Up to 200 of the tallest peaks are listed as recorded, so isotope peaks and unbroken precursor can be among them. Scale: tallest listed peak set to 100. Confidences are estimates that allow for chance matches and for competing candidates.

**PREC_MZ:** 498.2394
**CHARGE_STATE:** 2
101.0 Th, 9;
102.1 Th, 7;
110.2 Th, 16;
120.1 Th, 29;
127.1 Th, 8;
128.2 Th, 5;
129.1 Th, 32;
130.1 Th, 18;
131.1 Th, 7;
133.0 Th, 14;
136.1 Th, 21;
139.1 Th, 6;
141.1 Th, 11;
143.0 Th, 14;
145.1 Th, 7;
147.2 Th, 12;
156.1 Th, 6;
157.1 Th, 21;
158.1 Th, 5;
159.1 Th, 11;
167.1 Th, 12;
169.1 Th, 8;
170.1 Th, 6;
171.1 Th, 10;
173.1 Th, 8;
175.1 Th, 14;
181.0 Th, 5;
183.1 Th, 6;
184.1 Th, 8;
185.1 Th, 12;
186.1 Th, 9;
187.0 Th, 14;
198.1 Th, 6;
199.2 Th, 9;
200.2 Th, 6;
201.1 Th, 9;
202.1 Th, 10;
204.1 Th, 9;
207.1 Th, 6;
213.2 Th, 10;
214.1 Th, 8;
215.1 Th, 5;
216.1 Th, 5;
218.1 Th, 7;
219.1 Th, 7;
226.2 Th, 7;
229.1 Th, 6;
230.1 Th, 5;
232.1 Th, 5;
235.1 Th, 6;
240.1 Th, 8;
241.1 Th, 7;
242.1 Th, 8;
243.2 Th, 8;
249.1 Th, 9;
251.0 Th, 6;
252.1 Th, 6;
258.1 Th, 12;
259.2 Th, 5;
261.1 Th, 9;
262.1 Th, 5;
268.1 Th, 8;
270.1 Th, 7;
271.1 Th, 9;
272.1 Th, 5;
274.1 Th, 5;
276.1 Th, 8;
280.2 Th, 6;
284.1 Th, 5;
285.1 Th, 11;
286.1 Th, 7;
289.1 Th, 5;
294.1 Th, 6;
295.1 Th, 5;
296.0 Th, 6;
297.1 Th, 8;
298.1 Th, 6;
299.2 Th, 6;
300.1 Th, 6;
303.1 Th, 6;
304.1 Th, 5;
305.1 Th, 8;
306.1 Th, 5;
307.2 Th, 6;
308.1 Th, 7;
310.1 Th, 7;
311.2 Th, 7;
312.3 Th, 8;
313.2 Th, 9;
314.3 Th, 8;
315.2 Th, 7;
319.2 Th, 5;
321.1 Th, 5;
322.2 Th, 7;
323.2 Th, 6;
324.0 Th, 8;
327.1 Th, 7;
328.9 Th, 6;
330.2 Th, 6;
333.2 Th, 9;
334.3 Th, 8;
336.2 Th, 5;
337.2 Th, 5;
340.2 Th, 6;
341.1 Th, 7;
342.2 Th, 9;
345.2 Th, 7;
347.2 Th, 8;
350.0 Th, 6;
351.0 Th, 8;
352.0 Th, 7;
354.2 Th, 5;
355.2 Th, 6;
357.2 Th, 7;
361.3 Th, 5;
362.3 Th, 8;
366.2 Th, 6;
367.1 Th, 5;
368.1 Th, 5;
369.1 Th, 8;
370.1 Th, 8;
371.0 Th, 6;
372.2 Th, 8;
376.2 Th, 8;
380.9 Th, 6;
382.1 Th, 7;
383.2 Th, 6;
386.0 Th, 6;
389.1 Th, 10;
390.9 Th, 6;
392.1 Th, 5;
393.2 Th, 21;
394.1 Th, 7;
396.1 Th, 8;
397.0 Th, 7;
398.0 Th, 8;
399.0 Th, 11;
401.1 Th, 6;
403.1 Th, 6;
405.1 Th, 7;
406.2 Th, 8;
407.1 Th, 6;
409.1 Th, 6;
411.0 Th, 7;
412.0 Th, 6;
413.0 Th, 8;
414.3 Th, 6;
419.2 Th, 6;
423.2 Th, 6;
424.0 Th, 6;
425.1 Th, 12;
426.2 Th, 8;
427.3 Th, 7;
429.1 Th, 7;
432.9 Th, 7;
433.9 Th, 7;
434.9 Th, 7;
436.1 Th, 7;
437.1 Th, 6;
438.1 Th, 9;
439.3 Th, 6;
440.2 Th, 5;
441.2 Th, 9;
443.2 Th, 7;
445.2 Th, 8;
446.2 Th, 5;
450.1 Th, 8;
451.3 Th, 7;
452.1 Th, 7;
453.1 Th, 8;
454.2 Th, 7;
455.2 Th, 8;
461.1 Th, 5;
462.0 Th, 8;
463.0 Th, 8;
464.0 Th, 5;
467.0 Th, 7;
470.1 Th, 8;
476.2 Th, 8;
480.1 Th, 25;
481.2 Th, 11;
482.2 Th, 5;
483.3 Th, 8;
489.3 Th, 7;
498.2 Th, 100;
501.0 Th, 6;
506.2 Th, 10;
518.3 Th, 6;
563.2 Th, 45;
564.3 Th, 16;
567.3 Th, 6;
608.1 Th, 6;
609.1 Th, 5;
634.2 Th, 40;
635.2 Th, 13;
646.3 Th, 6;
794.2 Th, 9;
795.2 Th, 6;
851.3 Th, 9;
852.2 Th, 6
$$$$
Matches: {"GSGC[+57.0215]AGIAFR": "99%"}
Modified residues: carbamidomethylation on C4 | Calculated monoisotopic mass: 994.4654 Da | Mass error: -1.2 ppm | Matched intensity: 15% | Cleavages seen: 8 of 9 | Residues the ladder does not order: G1-S2
Interpreted peaks:
m/z 175.1: y1+
m/z 322.2: y2+
m/z 393.2: y3+
m/z 506.2: y4+
m/z 563.2: y5+
m/z 634.2: y6+
m/z 851.3: y8+
m/z 145.1: b2+
m/z 202.1: b3+
m/z 157.1: y1-H2O+
m/z 120.1: immonium F
m/z 394.1: y3+ 13C
m/z 564.3: y5+ 13C
m/z 635.2: y6+ 13C
m/z 852.2: y8+ 13C

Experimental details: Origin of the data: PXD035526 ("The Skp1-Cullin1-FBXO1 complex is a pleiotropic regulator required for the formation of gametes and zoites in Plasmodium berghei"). Source species: Plasmodium berghei anka. Sample details: strain: ANKA; extract: anti-HA co-immunoprecipitation. The fragment scans are low resolution (about ±0.5 m/z).